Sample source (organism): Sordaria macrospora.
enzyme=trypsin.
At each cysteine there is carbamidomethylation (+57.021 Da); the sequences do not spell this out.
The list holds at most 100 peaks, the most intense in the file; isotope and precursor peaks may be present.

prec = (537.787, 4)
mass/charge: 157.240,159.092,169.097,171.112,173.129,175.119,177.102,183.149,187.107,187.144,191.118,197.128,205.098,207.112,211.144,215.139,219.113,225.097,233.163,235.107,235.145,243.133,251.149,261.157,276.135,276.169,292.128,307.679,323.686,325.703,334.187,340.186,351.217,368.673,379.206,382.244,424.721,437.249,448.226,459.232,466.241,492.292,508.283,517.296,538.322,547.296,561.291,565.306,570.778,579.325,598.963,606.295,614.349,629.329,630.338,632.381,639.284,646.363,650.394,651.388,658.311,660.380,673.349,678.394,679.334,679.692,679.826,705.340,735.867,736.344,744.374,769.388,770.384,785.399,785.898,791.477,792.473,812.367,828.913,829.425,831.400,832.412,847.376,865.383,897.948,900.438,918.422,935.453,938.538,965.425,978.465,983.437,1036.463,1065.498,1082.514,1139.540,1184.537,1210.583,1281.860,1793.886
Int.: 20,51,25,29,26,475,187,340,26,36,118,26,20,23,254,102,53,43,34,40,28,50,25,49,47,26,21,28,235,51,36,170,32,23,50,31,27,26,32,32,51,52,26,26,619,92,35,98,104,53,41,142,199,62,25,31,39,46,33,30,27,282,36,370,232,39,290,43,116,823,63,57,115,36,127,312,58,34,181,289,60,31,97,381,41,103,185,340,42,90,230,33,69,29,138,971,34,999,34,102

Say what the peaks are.
y11 1210.583
y10 1139.540
y1 175.119
b7 678.394
y8 935.453
b8 791.477
b7-H2O 660.380
y5++ 323.686
y12++ 679.334
internal-GF-CO 177.102
y8-NH3 918.422
y15++ 828.913
y9 1082.514
internal-FA-CO 191.118
y13++ 735.867
y16 1793.886
y6-NH3 744.374
y5-NH3 629.329
y7-NH3 831.400
b6 579.325
internal-FA 219.113
b5 492.292
internal-GAIH 379.206
internal-IF 261.157
internal-FAG 276.135
y5 646.363
internal-HS 225.097
b9 938.538
internal-FS 235.107
y14++ 785.399
internal-IF-CO 233.163
a7 650.394
y8-H2O++ 459.232
b2 171.112
y9-NH3 1065.498
y7++ 424.721
internal-IHSV 437.249
internal-SV 187.107
internal-IH 251.149
internal-SV-H2O 169.097
internal-FS-CO 207.112
internal-GFS 292.128
internal-GF 205.098

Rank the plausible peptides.
IGAIHSVIFAGFSSDSLRDR (high, 99%)

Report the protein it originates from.
Acetyl-coenzyme A synthetase (SMACR_04207, A0A8S8ZCQ0), residues 173 to 192.

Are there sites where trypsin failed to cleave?
The count is 1, after R18.